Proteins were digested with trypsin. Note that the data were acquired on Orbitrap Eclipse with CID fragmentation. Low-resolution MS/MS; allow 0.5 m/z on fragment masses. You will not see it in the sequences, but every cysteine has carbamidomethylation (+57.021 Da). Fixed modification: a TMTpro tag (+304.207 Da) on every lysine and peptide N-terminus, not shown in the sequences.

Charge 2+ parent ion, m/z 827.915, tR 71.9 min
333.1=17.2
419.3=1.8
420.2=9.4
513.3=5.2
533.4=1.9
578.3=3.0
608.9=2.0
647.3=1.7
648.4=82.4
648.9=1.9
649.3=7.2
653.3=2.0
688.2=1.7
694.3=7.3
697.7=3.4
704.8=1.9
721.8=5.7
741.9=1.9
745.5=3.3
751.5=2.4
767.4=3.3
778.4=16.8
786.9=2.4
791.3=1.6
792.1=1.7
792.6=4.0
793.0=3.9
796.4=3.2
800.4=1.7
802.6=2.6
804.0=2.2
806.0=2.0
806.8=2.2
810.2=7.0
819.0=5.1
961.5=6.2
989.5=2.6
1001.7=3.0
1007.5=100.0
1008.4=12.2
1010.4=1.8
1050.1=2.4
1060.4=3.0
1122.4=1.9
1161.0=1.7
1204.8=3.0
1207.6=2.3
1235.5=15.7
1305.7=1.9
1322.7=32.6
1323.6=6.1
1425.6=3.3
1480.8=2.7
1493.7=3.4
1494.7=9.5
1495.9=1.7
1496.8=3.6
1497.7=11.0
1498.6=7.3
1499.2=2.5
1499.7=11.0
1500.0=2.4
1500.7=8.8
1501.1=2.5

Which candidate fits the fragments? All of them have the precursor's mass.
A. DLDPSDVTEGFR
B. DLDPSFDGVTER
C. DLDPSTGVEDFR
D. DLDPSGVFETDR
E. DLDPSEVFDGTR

E (DLDPSEVFDGTR). Per candidate, the matched b and y ions number 9 for A, 8 for B, 8 for C, 8 for D and 14 for E.

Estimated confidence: very strong, 99%
Labelled peaks:
| m/z | ion |
|---|---|
| 333.1 | y3 |
| 694.3 | y6 |
| 1007.5 | y9 |
| 1235.5 | y11 |
| 420.2 | b1 |
| 648.4 | b3 |
| 745.5 | b4 |
| 961.5 | b6 |
| 1060.4 | b7 |
| 1207.6 | b8 |
| 1322.7 | b9 |
| 1480.8 | b11 |
| 578.3 | y5-NH3 |
| 989.5 | y9-H2O |
| 819.0 | parent-H2O++ |
| 1008.4 | y9 iso1 |
| 1323.6 | b9 iso1 |